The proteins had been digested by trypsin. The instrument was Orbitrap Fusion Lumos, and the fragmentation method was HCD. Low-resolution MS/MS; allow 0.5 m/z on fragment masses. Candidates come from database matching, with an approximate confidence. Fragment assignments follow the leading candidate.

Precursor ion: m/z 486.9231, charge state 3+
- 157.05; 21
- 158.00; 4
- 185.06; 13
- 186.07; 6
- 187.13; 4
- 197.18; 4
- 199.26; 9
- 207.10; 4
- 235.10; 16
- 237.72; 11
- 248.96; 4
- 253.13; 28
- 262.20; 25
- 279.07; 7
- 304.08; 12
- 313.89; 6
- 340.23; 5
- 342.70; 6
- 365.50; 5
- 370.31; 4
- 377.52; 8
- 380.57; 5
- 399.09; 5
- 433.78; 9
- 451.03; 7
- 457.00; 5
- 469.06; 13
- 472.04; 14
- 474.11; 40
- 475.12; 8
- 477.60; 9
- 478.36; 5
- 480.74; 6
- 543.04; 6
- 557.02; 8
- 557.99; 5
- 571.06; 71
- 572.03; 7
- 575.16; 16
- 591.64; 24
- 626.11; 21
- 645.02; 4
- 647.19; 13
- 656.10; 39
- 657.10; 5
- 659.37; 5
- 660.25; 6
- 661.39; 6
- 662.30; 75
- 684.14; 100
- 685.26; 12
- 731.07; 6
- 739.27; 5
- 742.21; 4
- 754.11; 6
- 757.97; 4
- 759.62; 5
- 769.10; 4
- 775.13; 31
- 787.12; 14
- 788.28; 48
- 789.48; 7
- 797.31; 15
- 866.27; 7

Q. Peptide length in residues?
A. It contains 13 residues.

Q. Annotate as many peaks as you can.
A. 157.05 -> y1-H2O; 237.72 -> y4^2; 262.20 -> y2; 342.70 -> b6^2; 399.09 -> b7^2; 433.78 -> b8-H2O^2; 472.04 -> b4; 474.11 -> y4; 475.12 -> y4 M+1; 571.06 -> b5; 572.03 -> b5 M+1; 575.16 -> y5; 662.30 -> y6; 684.14 -> b6; 685.26 -> b6 M+1; 775.13 -> y7; 797.31 -> b7

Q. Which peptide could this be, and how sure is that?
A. RGEEVIISTPDSR, probability 0.99

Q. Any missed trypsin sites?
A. The peptide has 1, after R1.

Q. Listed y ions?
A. y2, y4, y5, y6 and y7.

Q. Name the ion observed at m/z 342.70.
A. At m/z 342.70 the ion is b6^2, which denotes the first 6 residues (RGEEVI), charge 2+.

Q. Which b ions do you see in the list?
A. b4, b5, b6 and b7.